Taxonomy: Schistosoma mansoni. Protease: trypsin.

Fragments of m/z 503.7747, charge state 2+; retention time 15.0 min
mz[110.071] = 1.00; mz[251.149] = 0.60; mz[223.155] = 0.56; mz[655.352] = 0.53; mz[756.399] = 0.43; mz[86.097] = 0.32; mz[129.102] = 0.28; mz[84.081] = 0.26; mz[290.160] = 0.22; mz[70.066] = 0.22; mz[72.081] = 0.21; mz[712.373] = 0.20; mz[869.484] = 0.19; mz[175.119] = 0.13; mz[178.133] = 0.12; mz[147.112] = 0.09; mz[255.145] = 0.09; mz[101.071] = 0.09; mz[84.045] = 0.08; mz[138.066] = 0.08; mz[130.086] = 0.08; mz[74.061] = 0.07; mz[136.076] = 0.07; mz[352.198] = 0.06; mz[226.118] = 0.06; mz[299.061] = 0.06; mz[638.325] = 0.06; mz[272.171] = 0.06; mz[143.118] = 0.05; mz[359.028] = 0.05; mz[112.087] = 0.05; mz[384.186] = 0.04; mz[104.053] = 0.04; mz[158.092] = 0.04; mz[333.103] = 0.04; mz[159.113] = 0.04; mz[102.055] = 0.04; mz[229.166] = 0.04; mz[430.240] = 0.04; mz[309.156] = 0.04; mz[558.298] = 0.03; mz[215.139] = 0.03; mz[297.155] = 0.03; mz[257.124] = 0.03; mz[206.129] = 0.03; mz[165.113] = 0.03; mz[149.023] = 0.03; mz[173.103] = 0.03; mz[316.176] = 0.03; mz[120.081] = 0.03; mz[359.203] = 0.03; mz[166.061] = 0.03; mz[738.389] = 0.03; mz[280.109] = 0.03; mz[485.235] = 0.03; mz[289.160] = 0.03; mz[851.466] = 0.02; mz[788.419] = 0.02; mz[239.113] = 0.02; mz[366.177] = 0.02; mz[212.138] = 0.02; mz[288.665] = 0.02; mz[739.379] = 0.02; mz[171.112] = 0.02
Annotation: 175.119 [y(1) +R], 272.171 [y(2) +P], 359.203 [y(3) +S], 430.240 [y(4) +A], 558.298 [y(5) +Q], 655.352 [y(6) +P], 756.399 [y(7) +T], 869.484 [y(8) +L], 251.149 [b(2) +HL], 352.198 [b(3) +T], 289.160 [b(5)^2+ +PQ], 158.092 [y(1)-17], 255.145 [y(2)-17], 638.325 [y(6)-17], 738.389 [y(7)-18], 739.379 [y(7)-17], 851.466 [y(8)-18], 223.155 [a(2)], 215.139 [int(LT)], 226.118 [int(PQ)], 297.155 [int(PQA)], 384.186 [int(PQAS)], 70.066 [Imm-P], 74.061 [Imm-T], 84.045 [Imm-Q-17], 86.097 [Imm-L/I], 101.071 [Imm-Q], 110.071 [Imm-H], 112.087 [Imm-R-17]
Best hit: HLTPQASPR, probability 99%
Modified residues: none
Theoretical neutral mass: 1005.5356 Da
Error: -0.7 ppm
Backbone bonds with an ion: 8 of 8
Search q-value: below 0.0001
Stretches of unproven order: none